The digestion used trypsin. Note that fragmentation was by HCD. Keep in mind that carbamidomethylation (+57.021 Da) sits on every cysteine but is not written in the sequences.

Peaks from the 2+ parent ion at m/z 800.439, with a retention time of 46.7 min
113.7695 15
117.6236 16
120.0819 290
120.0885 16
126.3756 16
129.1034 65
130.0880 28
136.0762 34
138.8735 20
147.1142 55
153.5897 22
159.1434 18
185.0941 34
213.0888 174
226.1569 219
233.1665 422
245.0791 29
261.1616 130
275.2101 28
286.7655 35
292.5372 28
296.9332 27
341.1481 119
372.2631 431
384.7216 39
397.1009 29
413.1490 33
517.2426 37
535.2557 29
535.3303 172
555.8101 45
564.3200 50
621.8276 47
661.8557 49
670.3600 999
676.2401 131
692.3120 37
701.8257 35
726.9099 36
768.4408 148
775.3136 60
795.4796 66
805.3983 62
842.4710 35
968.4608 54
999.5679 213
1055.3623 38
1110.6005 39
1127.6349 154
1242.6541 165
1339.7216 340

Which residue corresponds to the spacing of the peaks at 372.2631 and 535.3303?
A residue mass of 163.0633, that of tyrosine (Y), matches the observed gap of 163.0672.

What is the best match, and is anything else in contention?
FLPDQGFFLYPKK (0.99)

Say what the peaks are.
147.11  y1
275.21  y2
372.26  y3
535.33  y4
795.48  y6
999.57  y8
1127.63  y9
564.32  y9(2+)
1242.65  y10
621.83  y10(2+)
1339.72  y11
670.36  y11(2+)
726.91  y12(2+)
261.16  b2
805.40  b7
129.10  y1-H2O
130.09  y1-NH3
1110.60  y9-NH3
555.81  y9-NH3(2+)
661.86  y11-NH3(2+)
233.17  a2
185.09  internal-PD-CO
213.09  internal-PD
226.16  internal-PK
341.15  internal-PDQ
692.31  internal-PDQGFF
120.08  imm. F
136.08  imm. Y

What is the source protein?
Growth/differentiation factor 3 (GDF3, Q9NR23), residues 85 to 97.